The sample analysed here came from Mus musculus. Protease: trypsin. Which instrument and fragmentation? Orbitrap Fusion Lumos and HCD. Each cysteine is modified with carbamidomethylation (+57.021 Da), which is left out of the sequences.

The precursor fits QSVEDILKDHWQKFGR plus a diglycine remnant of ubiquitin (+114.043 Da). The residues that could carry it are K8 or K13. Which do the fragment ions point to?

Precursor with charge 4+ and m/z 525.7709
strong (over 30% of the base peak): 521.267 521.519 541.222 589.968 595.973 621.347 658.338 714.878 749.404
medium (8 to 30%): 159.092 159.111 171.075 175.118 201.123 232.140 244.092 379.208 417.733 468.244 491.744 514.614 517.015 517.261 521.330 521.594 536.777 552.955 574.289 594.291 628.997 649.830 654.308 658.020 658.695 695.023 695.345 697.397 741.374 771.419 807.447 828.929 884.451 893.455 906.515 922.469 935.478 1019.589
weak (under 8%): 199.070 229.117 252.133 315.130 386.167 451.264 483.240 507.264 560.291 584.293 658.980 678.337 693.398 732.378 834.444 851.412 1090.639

Putting the modification on K13 matches y8++ at 594.291, y4 at 621.347 and y5 at 749.404; putting it on K8 does not. Answer: K13 (QSVEDILKDHWQK[GG]FGR).

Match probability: 99%
Fragment ions: y1 at 175.118 | y2 at 232.140 | y3 at 379.208 | y4 at 621.347 | y5 at 749.404 | y6 at 935.478 | y6++ at 468.244 | y7++ at 536.777 | y8++ at 594.291 | y9++ at 658.338 | y10++ at 714.878 | y11++ at 771.419 | y11+++ at 514.614 | y12++ at 828.929 | y12+++ at 552.955 | y13++ at 893.455 | y13+++ at 595.973 | y14+++ at 628.997 | y5-NH3 at 732.378 | y9-NH3++ at 649.830 | y13-H2O++ at 884.451 | b2-NH3 at 199.070 | b5-H2O at 541.222 | b6-H2O at 654.308 | b10-H2O++ at 574.289 | precursor-H2O++++ at 521.267 | precursor-NH3++++ at 521.519 | internal VE-CO at 201.123 | internal VE at 229.117 | imm(W) at 159.092